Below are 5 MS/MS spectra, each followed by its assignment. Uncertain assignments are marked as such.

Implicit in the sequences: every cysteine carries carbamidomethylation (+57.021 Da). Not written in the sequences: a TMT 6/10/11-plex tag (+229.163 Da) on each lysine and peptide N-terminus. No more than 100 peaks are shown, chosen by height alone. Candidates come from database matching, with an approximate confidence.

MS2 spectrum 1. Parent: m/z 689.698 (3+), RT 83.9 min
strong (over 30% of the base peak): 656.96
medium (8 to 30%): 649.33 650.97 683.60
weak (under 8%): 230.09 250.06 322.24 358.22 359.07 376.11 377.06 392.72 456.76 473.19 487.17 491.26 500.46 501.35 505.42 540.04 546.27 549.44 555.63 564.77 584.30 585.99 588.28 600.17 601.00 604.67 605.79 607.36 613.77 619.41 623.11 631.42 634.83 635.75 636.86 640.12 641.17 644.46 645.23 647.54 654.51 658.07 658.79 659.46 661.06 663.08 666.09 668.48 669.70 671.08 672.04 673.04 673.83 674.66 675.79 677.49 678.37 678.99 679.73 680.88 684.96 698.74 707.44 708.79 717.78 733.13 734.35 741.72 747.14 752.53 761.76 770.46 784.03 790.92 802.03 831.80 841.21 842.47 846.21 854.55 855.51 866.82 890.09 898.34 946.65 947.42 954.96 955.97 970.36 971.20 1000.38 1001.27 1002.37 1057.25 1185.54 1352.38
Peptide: LRTDS[Phospho]QSEAVAIQAIR
Estimated confidence: possible
Close rivals: LRT[Phospho]DSQSEAVAIQAIR (possible)
Taxon: Mus musculus
Peak annotations, taking the likeliest candidate:
ion	m/z
b4^2	358.22
b5-H3PO4^2	392.72
b6-H3PO4^2	456.76
b8-H2O^2	604.67
b8^2	613.77
b9^2	649.33
precursor-H3PO4^3	656.96
y6	671.08
y6 M+1	672.04
precursor-H2O^3	683.60
b10^2	698.74
y7	770.46

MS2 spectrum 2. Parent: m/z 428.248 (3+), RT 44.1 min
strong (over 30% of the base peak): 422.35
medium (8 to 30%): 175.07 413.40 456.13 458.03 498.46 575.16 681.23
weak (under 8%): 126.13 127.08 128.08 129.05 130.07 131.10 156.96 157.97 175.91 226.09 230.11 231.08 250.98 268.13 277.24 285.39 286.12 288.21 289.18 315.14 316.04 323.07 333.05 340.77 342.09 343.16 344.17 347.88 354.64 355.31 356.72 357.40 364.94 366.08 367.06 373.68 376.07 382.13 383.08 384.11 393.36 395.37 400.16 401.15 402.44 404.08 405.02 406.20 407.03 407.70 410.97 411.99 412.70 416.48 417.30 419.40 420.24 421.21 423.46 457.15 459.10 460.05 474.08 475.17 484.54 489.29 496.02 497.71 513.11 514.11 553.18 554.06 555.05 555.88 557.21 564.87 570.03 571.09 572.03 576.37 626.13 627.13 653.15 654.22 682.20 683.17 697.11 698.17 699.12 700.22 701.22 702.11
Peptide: VELHTGEIR
Estimated confidence: likely
Peak annotations:
ion	m/z
y1-NH3	157.97
y1	175.07
b4^2	354.64
y7^2	413.40
precursor-H2O^3	422.35
y4-H2O	456.13
y4-H2O M+1	457.15
b2	458.03
b2 M+1	459.10
y4	474.08
b7^2	498.46
b3	571.09
b3 M+1	572.03
y5	575.16

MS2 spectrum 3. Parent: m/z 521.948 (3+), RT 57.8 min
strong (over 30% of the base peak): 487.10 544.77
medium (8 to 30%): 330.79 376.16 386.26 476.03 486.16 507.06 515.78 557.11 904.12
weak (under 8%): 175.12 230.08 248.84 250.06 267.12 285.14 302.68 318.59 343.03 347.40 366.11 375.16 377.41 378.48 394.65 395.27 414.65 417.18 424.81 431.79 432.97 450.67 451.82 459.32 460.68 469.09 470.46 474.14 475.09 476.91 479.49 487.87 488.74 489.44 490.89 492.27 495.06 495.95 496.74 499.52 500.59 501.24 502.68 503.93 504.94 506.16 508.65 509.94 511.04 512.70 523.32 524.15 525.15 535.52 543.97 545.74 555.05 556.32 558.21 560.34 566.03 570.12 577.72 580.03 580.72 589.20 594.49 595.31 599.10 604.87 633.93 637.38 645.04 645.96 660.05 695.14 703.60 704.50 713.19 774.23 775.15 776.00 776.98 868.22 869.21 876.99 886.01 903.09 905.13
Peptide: no confident match

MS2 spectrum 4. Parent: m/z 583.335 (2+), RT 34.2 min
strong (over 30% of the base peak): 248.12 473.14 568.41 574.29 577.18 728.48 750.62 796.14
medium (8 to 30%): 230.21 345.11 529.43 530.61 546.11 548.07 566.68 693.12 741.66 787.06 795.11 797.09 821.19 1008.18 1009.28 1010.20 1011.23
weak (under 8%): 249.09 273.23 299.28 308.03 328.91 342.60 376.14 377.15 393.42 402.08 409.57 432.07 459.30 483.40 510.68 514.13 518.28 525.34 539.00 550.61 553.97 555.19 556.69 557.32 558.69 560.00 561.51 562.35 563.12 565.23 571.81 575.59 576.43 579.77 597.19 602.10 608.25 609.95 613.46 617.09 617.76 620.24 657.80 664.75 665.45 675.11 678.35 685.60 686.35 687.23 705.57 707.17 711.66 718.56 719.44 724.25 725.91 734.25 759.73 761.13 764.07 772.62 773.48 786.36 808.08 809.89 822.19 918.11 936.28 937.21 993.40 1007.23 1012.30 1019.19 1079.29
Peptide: DGGSFPK
Estimated confidence: likely
Peak annotations:
ion	m/z
b1	345.11
y1	376.14
b2	402.08
y2	473.14
b4	546.11
precursor-H2O^2	574.29
y3	620.24
b5-H2O	675.11
b5	693.12
y4	707.17
y6	821.19
y6 M+1	822.19

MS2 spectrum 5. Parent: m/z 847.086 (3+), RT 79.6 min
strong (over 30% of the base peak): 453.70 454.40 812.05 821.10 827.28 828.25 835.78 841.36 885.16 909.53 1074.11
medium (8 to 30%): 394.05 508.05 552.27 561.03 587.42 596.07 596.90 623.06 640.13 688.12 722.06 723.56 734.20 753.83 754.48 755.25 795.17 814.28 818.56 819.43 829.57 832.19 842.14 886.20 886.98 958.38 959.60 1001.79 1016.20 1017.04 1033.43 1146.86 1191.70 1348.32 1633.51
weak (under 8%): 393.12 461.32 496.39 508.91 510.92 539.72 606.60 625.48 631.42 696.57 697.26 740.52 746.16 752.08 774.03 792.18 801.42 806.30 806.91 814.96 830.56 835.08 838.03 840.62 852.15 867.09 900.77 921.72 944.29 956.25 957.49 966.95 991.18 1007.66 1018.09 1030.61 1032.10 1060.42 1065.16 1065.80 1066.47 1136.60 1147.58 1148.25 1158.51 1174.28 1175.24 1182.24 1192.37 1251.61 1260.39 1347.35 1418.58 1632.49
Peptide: no peptide assigned

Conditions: The sample is from Mus musculus. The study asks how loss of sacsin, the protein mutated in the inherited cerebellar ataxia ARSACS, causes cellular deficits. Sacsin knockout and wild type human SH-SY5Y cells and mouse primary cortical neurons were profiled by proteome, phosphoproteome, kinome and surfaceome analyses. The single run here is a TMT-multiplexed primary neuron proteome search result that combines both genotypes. The proteins underwent trypsin digestion. For these spectra the fragmentation method was CID. Fragment masses are of low resolution, good to about 0.5 m/z.